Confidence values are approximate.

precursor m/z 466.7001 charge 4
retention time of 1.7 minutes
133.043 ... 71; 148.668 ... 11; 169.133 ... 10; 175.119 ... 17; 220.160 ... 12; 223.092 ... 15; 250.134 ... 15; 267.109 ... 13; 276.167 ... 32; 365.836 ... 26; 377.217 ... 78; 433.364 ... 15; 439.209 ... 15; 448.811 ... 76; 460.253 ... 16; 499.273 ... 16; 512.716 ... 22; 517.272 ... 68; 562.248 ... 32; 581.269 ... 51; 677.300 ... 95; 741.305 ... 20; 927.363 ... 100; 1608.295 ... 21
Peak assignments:
175.12: y1 +R
276.17: y2 +T
377.22: y3 +T
581.27: y5 +GM[Oxidation]
741.31: y6 +C[Carbamidomethyl]
267.11: b2 +HE
927.36: b7
512.72: b8++ +P
562.25: b9++ +V
460.25: y4-CH4SO
517.27: y5-CH4SO
133.04: imm C(cam)
Putative IDs:
1. HEQKEDC[Carbamidomethyl]PVC[Carbamidomethyl]GM[Oxidation]TTR	99%
Elemental formula: C72H118N24O28S3
Calculated monoisotopic mass: 1862.7710 Da
Mass error: +0.2 ppm
Matched intensity: 61%
Bonds covered: 8 of 14
Order not shown by the fragments: H1-E2, Q3-C7, G11-M12

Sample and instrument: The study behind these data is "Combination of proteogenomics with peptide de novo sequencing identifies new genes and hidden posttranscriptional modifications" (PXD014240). Sample origin: Sordaria macrospora. Sample conditions: strain: R19027 (wild type); genotype: wild type; genome: PRJNA391581; material: mycelium; time: 7 days; medium: BMM liquid medium; method: trypsin digestion, pH 8. Enzymatic digestion was performed using trypsin.